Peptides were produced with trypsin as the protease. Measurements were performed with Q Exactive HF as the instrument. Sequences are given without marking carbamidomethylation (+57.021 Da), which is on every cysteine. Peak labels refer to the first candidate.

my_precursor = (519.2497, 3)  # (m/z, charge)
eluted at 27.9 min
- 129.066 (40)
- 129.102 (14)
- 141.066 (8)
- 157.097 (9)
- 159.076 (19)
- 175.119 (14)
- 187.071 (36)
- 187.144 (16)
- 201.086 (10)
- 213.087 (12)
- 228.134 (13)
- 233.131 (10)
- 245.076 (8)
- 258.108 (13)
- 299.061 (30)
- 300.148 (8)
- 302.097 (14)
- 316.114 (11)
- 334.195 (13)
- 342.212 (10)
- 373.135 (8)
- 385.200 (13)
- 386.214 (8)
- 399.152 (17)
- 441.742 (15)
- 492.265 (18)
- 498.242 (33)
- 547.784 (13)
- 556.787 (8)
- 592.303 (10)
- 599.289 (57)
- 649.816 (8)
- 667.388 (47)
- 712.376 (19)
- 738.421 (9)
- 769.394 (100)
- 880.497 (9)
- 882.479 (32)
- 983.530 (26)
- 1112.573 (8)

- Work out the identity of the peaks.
  129.066 b2, 141.066 internal TG-18, 159.076 internal TG, 175.119 y1, 187.071 internal GE, 201.086 internal AE, 245.076 internal ED, 258.108 b3, 300.148 y5^2+, 302.097 internal GED, 316.114 internal EDA, 373.135 b4, 385.200 y7^2+, 441.742 y8^2+, 492.265 y9^2+, 498.242 y4, 547.784 y10-18^2+, 556.787 y10^2+, 592.303 y11^2+, 599.289 y5, 649.816 y12^2+, 712.376 y6, 769.394 y7, 882.479 y8, 983.530 y9, 1112.573 y10

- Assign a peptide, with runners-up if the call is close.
  AGEDAETLGLTGHER (firm, 99%)

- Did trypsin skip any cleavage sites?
  No missed cleavages.

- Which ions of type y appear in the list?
  y1, y4, y5, y6, y7, y8, y9, y10, y11 and y12.

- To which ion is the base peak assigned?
  m/z 769.394 corresponds to y7, i.e. the last 7 residues (GLTGHER), charge 1+.